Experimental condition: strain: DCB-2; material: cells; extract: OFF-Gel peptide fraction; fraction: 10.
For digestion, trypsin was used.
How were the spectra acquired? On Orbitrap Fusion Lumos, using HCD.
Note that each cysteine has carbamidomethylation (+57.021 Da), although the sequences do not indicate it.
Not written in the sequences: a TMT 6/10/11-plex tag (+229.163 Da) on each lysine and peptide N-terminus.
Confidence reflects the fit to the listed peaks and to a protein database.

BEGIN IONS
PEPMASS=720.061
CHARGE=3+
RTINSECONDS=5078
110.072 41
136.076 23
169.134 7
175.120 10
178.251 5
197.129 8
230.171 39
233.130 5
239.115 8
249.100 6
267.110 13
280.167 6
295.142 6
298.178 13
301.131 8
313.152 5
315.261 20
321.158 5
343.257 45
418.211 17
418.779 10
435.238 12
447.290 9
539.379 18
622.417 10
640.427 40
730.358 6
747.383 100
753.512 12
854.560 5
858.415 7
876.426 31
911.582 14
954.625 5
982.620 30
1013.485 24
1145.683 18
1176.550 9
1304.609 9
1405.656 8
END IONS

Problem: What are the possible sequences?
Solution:
* IPVTITGAYHEPSQPYR (near certain, 99%)

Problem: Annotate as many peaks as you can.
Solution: 110.07 H immonium; 136.08 Y immonium; 169.13 int(PV-CO); 175.12 y1; 197.13 int(PV); 230.17 cleaved tag; 239.12 int(HE-CO); 249.10 int(HE-H2O); 267.11 int(HE); 280.17 int(PVT-H2O); 295.14 int(PSQ-H2O); 298.18 int(PVT); 301.13 int(YH); 313.15 int(PSQ); 315.26 a1; 321.16 y2-NH3; 343.26 b1; 418.21 y3-NH3; 435.24 y3; 539.38 b3; 622.42 b4-H2O; 640.43 b4; 730.36 y6-NH3; 747.38 y6; 753.51 b5; 854.56 b6; 858.42 y7-H2O; 876.43 y7; 911.58 b7; 954.63 a8; 982.62 b8; 1013.49 y8; 1145.68 b9; 1176.55 y9; 1304.61 y11; 1405.66 y12